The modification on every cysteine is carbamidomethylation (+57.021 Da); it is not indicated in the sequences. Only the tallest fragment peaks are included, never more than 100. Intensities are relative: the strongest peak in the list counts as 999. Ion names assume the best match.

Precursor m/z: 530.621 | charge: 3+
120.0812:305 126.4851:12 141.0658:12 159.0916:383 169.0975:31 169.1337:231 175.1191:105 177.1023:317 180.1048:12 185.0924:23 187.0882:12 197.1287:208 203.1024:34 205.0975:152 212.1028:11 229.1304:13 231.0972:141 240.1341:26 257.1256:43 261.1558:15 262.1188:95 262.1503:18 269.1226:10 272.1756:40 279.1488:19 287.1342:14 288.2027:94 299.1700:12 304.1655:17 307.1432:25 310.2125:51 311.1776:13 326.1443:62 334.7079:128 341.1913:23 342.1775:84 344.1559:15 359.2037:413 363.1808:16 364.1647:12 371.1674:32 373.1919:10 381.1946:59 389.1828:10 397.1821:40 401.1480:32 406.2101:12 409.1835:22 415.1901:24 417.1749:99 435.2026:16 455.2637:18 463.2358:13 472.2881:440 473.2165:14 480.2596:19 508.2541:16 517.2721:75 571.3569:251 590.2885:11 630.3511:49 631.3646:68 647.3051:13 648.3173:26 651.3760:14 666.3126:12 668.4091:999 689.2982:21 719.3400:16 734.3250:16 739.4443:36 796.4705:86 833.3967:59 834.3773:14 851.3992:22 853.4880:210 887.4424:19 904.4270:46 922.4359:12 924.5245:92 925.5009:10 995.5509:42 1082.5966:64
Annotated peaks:
175.1191 → y1
262.1503 → y2
359.2037 → y3
180.1048 → y3(2+)
472.2881 → y4
571.3569 → y5
668.4091 → y6
334.7079 → y6(2+)
739.4443 → y7
796.4705 → y8
853.4880 → y9
924.5245 → y10
995.5509 → y11
1082.5966 → y12
205.0975 → b2
262.1188 → b3
409.1835 → b4
508.2541 → b5
851.3992 → b10
922.4359 → b11
341.1913 → y3-H2O
342.1775 → y3-NH3
455.2637 → y4-NH3
651.3760 → y6-NH3
187.0882 → b2-H2O
648.3173 → b7-H2O
719.3400 → b8-H2O
833.3967 → b10-H2O
904.4270 → b11-H2O
177.1023 → a2
381.1946 → a4
480.2596 → a5
169.0975 → int AP
169.1337 → int PV-CO
185.0924 → int PS
197.1287 → int PV
257.1256 → int AAGG
287.1342 → int SAAG
304.1655 → int GFV
310.2125 → int PVL
120.0812 → Imm-F
Suggested sequence: GFGFVSAAGGAPVLPSR 0.99
Intensity explained: 75%; Bonds covered: 15 of 16; Species: Sordaria macrospora; Residues the ladder does not order: G1-F2

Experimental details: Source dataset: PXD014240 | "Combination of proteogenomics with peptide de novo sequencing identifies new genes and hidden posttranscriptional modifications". The sample was prepared from Sordaria macrospora. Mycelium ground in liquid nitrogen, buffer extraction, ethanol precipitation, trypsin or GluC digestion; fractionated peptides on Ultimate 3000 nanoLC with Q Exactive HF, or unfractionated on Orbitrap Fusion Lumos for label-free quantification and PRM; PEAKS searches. Conditions of this sample: strain: R19027 (wild type); genotype: wild type; genome: PRJNA391581; material: mycelium; time: 7 days; medium: BMM liquid medium; method: trypsin digestion, pH 8. The protease here was trypsin.